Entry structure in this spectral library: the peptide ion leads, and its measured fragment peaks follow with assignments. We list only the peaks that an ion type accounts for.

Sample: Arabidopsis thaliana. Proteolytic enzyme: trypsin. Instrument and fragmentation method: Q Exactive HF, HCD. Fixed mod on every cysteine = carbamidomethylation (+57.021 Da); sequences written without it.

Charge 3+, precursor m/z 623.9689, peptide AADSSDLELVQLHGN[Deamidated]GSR
(115.087 : 95) <a2>, (143.082 : 100) <b2>, (175.071 : 19) <internal-SS>, (187.071 : 14) <internal-AD>, (203.066 : 28) <internal-DS>, (243.134 : 16) <internal-LE>, (258.109 : 52) <b3>, (272.088 : 19) <internal-DSS-18>, (274.102 : 13) <internal-ADS>, (290.097 : 17) <internal-DSS>,
(314.643 : 7) <y6^2>, (316.149 : 8) <internal-SDL>, (319.172 : 61) <y3>, (358.160 : 20) <internal-DLE>, (405.126 : 16) <internal-DSSD>, (426.702 : 15) <y8-17^2>, (434.202 : 23) <y4>, (435.212 : 18) <y8^2>, (484.750 : 31) <y9^2>, (491.221 : 78) <y5>,
(541.293 : 39) <y10^2>, (605.812 : 43) <y11^2>, (628.278 : 65) <y6>, (662.358 : 26) <y12^2>, (719.876 : 28) <y13^2>, (741.364 : 46) <y7>, (763.382 : 27) <y14^2>, (806.896 : 23) <y15^2>, (852.395 : 8) <y8-17>, (855.412 : 8) <y16-18^2>,
(864.410 : 31) <y16^2>, (869.424 : 55) <y8>, (968.494 : 41) <y9>, (1081.571 : 27) <y10>, (1210.609 : 19) <y11>
Conf.: near certain

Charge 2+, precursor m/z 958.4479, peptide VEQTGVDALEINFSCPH
(101.072 : 27) <Q immonium>, (156.077 : 40) <y1>, (201.123 : 37) <a2>, (229.118 : 47) <b2>, (230.112 : 23) <internal-QT>, (235.118 : 18) <y2-18>, (253.130 : 100) <y2>, (258.109 : 23) <internal-EQ>, (258.144 : 16) <internal-TGV>, (357.175 : 46) <b3>,
(413.156 : 30) <y3>, (458.222 : 22) <b4>, (497.235 : 15) <b5-18>, (500.193 : 43) <y4>, (515.248 : 21) <b5>, (596.307 : 14) <b6-18>, (614.313 : 15) <b6>, (647.262 : 32) <y5>, (761.302 : 76) <y6>, (800.381 : 16) <b8>,
(874.391 : 54) <y7>, (1003.428 : 66) <y8>, (1116.515 : 45) <y9>, (1187.552 : 32) <y10>, (1302.583 : 91) <y11>, (1401.646 : 19) <y12>, (1458.671 : 34) <y13>, (1559.725 : 29) <y14>
Conf.: near certain